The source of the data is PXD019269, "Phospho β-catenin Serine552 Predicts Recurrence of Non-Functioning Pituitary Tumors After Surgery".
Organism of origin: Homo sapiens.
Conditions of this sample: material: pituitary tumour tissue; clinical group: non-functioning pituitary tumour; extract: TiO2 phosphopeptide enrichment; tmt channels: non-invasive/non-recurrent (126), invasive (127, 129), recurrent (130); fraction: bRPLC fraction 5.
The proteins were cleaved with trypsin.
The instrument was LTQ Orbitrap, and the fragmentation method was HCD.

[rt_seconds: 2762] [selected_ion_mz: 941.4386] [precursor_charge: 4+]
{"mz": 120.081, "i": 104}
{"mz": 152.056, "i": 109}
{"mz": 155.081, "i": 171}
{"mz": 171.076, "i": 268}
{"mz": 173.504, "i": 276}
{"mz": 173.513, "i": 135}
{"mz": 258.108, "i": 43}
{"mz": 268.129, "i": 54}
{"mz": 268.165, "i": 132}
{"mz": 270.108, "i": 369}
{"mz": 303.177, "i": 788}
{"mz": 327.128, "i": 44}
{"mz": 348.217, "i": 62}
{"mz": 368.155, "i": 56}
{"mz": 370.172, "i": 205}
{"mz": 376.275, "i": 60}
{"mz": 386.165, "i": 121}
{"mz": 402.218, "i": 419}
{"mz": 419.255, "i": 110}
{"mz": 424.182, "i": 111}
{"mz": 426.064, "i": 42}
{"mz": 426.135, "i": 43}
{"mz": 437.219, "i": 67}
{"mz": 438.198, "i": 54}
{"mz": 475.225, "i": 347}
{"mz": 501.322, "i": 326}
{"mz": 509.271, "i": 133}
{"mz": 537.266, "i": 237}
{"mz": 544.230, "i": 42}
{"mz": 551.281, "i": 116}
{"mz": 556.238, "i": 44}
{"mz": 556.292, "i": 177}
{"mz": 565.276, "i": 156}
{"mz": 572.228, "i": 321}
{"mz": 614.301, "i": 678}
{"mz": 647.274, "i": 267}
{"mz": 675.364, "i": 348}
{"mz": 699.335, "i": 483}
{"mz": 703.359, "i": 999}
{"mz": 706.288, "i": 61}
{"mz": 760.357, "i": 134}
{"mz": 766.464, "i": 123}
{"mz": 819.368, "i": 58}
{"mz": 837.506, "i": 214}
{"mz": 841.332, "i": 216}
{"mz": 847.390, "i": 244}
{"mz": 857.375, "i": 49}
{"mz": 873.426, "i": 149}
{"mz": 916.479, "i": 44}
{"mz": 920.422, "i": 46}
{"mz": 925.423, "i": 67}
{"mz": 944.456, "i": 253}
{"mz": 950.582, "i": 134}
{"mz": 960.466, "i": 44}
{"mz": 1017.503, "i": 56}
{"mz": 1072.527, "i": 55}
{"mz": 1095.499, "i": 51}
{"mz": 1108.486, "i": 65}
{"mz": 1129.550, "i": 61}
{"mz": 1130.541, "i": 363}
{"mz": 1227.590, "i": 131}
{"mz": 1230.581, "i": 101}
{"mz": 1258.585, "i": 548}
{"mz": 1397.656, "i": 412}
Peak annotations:
mz,ion
303.177,y2
475.225,y4
647.274,y6
760.357,y7
847.390,y8
960.466,y9
1017.503,y10
1130.541,y11
1227.590,y12
614.301,y12++
1397.656,y14
699.335,y14++
402.218,b2
556.292,b4
703.359,b5
873.426,b7
1072.527,b9
1129.550,b10
1258.585,b11
675.364,a5
155.081,int PG
171.076,int P[+15.9949]G
258.108,int P[+15.9949]GS
268.129,int P[+15.9949]GP
268.165,int PGL
270.108,int DPG
327.128,int GDPG
370.172,int P[+15.9949]GAQ
386.165,int AQGE
424.182,int PGDPG
438.198,int P[+15.9949]GPP[+15.9949]G
537.266,int PGDPGL
551.281,int P[+15.9949]GPP[+15.9949]GL
556.238,int P[+15.9949]GAQGE
572.228,int P[+15.9949]GSQGE
120.081,immonium F
Best candidate: [+229.1629]-GDPGFP[+15.9949]GAQGEP[+15.9949]GSQGEPGDPGLP[+15.9949]GPP[+15.9949]GLSIGDGDQR, 0.25 / [+229.1629]-GDPGFP[+15.9949]GAQGEPGSQGEPGDP[+15.9949]GLP[+15.9949]GPP[+15.9949]GLSIGDGDQR, 0.25 / [+229.1629]-GDPGFP[+15.9949]GAQGEPGSQGEP[+15.9949]GDPGLP[+15.9949]GPP[+15.9949]GLSIGDGDQR, 0.25
Too few site-determining ions to place the modification firmly.
Precursor neutral mass: 3761.725 Da